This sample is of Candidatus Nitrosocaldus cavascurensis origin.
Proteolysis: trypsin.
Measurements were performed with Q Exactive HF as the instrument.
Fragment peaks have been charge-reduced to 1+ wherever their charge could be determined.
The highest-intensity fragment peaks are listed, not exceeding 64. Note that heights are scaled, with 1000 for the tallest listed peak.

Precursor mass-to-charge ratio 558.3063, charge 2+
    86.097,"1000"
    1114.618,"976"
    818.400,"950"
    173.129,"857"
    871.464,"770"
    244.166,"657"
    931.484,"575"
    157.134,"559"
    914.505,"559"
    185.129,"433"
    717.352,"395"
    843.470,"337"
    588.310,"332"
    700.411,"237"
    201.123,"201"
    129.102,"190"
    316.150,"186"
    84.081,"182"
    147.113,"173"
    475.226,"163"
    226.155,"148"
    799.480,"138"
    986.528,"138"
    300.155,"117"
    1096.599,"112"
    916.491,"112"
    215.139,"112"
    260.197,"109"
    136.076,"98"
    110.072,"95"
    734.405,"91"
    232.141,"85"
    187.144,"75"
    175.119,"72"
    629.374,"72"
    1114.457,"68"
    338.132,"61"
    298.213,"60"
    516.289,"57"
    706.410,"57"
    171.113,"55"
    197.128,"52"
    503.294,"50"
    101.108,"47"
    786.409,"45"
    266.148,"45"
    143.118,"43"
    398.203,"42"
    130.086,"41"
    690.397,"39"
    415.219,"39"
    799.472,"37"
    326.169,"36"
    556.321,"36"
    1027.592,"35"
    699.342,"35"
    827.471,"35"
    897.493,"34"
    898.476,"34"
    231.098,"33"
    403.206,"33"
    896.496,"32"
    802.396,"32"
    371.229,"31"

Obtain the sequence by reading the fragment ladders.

Charge 2+ and m/z 558.3063 put the neutral mass of the precursor at 1114.598 Da.

In the y series, reading runs from the C-terminus and begins at water plus a proton (19.018):
y1 175.119: +156.101 = R
y2 232.141: +57.022 = G
y4 475.226: +243.085 = tentatively D + Q, or E + N, or G + W, order unknown
y5 588.310: +113.084 = L/I
y6 717.352: +129.042 = E
y7 818.400: +101.048 = T
y8 931.484: +113.084 = L/I
How far from the last y ion to MH+? 184.12 = tentatively A + L/I, order unknown

For the b series, read from the N-terminus and start from a proton (1.007):
b2 185.129: +184.122 = tentatively A + L/I, order unknown
b3 298.213: +113.084 = L/I

Putting the steps together: [184.122 Da]LTEL[243.085 Da]GR. This is not a full sequence. L stands for leucine or isoleucine, which have the same mass.

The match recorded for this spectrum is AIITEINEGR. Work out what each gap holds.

184.122 = AI (calculated 184.121)
243.085 = NE (calculated 243.086)
Whole peptide: calculated 1114.598 Da, measured 1114.598.

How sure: 0.99
Assigned peaks:
mz,ion
86.097,L/I immonium
157.134,a2
175.119,y1
185.129,b2
232.141,y2
298.213,b3
475.226,y4
588.310,y5
699.342,y6-H2O
717.352,y6
818.400,y7
931.484,y8